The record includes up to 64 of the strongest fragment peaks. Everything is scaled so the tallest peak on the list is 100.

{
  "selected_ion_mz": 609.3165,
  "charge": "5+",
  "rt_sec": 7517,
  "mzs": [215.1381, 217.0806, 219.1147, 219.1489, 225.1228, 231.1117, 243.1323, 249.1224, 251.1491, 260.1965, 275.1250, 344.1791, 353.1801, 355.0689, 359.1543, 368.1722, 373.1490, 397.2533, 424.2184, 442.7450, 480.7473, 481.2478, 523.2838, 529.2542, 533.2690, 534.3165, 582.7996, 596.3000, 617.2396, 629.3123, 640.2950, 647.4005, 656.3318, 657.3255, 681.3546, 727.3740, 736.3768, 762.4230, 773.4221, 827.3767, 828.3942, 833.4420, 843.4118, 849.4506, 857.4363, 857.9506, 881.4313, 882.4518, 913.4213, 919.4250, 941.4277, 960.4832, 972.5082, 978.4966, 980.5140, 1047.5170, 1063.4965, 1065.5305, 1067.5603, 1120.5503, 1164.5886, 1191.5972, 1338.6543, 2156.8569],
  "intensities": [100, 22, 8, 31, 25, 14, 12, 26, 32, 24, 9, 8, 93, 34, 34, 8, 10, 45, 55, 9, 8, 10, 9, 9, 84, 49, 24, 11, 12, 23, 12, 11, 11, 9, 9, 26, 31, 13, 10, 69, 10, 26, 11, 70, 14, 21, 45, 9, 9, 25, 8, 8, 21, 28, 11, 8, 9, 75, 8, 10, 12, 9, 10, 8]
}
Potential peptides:
- EIQAVKDDPAAHITLEFVSESDIHHLK: 0.90
PTMs: none
Error: +0.1 ppm
Share of listed intensity explained: 67%
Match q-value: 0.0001
From protein: Ubiquitin-conjugating enzyme E2 1 (UBC1, P21734)
Position in protein: 10-36
Taxon: Saccharomyces cerevisiae
Assigned peaks: 215.1381: a2 | 217.0806: int. SE | 225.1228: b2-H2O | 243.1323: b2 | 251.1491: int. HI | 260.1965: y2 | 275.1250: int. HH | 344.1791: int. TLE | 353.1801: b3-H2O | 359.1543: int. KDD | 397.2533: y3 | 424.2184: b4-H2O | 480.7473: y8-H2O++ | 481.2478: y8-NH3++ | 523.2838: b5-H2O | 533.2690: y9++ | 534.3165: y4 | 582.7996: y10++ | 629.3123: b12-H2O++ | 647.4005: y5 | 656.3318: y11++ | 736.3768: b14-H2O++ | 762.4230: y6 | 849.4506: y7 | 857.4363: b16-H2O++ | 881.4313: b8-H2O | 960.4832: y8-H2O | 978.4966: y8 | 980.5140: b18-H2O++ | 1047.5170: y9-H2O | 1065.5305: y9 | 1120.5503: b11-H2O | 1164.5886: y10

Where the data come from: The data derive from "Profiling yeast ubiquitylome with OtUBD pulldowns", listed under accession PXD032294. The analysed material came from Saccharomyces cerevisiae. Sample details: material: whole cell lysate, affinity pulldown eluate; medium: YPD; time: mid-exponential phase. The sample was digested using trypsin. Instrument: Q Exactive.